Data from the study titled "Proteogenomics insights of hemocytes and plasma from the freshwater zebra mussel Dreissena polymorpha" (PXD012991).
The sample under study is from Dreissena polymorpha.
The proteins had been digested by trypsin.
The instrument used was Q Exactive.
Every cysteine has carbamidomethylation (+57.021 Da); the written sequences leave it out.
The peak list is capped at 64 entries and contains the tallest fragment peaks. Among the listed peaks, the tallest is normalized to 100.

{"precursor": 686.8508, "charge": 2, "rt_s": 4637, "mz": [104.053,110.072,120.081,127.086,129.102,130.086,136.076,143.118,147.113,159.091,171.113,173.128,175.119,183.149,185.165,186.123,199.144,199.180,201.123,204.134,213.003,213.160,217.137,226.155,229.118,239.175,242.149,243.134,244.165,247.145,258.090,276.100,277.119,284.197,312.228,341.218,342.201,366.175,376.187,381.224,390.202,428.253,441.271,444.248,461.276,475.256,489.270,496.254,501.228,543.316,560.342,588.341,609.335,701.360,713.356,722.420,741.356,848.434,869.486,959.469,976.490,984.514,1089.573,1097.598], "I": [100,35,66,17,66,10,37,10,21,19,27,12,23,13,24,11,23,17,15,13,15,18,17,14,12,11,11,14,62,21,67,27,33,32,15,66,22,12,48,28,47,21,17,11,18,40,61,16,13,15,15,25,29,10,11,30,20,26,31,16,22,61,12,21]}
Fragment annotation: 104.053 [imm M], 110.072 [imm H], 120.081 [imm F], 129.102 [y1-H2O], 130.086 [y1-NH3], 147.113 [y1], 226.155 [y2-H2O], 244.165 [y2], 258.090 [b3-H2O], 276.100 [b3], 342.201 [internal-LLD], 366.175 [internal-LDH], 376.187 [internal-LDF], 381.224 [y3], 489.270 [internal-LDFL], 496.254 [y4], 609.335 [y5], 722.420 [y6], 869.486 [y7], 984.514 [y8], 1097.598 [y9]
Rank 1: GSMLDFLLDHPK, firm
Calculated mass: 1371.6857 Da | Precursor mass error: +1.0 ppm | Intensity explained: 49% | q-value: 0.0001